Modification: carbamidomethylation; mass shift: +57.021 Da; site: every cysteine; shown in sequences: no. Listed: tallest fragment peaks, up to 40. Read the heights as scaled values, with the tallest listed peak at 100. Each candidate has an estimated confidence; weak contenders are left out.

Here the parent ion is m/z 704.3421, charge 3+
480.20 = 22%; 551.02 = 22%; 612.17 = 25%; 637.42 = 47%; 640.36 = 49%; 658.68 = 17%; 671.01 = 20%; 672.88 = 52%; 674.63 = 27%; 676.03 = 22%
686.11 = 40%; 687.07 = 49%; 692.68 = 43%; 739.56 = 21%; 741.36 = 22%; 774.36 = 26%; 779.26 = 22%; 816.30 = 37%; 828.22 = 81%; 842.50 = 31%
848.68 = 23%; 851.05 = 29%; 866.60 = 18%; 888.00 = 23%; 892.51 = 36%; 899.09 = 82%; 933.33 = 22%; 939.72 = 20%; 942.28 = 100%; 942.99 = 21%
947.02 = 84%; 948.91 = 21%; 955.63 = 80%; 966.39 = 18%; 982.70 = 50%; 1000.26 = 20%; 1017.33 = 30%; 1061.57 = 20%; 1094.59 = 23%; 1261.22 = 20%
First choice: NLVDVEAFEQDWNAYVAK, high, 99%
PTMs: none; Formula: C96H139N23O31; Monoisotopic mass: 2110.0007 Da; Matched intensity: 40%; Backbone bonds with an ion: 11 of 17; Protein match: Carbohydrate ABC transporter substrate-binding protein (CUT1 family) (C8U37_11028, A0A2T5IJY1); Precursor neutral mass: 2110.004 Da
What each peak is: {"942.28": "y16++", "947.02": "b16++", "982.70": "b17++", "686.11": "y11++", "816.30": "b14++", "892.51": "y15++", "1017.33": "b9", "851.05": "y7", "612.17": "y10++", "888.00": "b8", "551.02": "y5", "480.20": "y4", "933.33": "y16-H2O++", "741.36": "b7", "966.39": "y8"}

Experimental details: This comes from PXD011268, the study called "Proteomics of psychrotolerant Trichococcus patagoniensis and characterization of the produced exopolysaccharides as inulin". The biological source of the sample is Trichococcus patagoniensis. Experimental condition: strain: DSM 18806T; material: cells; treatment: growth at 30 °C; extract: French press lysate, in-gel tryptic digest; fraction: gel slice b. The peptides result from digestion with trypsin. Instrument: LTQ Orbitrap, CID. Low-resolution MS/MS; allow 0.5 m/z on fragment masses.